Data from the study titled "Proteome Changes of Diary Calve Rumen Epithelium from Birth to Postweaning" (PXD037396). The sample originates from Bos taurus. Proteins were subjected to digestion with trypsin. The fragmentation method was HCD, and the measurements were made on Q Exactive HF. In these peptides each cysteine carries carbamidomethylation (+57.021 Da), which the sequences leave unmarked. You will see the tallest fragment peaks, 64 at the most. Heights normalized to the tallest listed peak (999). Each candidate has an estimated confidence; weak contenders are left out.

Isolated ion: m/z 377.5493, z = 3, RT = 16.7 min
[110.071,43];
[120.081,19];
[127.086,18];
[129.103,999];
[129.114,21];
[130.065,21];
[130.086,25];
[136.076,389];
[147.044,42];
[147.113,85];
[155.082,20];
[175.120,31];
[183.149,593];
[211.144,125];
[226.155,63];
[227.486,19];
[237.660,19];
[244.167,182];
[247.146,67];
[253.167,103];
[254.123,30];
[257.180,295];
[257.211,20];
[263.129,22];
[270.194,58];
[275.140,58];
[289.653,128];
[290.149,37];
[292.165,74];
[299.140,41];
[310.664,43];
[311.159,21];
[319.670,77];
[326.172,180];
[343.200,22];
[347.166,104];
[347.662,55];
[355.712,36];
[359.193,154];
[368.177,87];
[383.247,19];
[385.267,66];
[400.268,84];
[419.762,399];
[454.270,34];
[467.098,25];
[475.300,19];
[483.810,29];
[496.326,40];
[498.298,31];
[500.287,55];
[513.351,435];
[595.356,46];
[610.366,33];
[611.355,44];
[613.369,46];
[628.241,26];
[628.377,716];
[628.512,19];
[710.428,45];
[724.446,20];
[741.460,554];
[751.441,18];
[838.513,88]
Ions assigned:
y1 +K 147.113
y2 +P 244.167
y3 +R 400.268
y4 +L 513.351
y4 2+ 257.180
y5 +D 628.377
y6 +L 741.460
y7 +P 838.513
y7 2+ 419.762
y1-H2O 129.103
y1-NH3 130.086
y2-H2O 226.155
y3-NH3 383.247
y4-NH3 496.326
y5-H2O 610.366
y5-NH3 611.355
y6-NH3 724.446
int PL-CO 183.149
int PL 211.144
int LR 270.194
int PLD 326.172
int PLDLR 595.356
immonium R 129.114
immonium Y 136.076
Best hit: YEPLDLRPK
Certainty: probable
Chemical formula: C52H83N13O15
Precursor mass error: +11.4 ppm
Bond coverage: 7 of 8
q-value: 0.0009
Protein match: Large ribosomal subunit protein uL29 (E1BFM3)
Location: 78-86
Organism: Bos taurus
Order not shown by the fragments: Y1-E2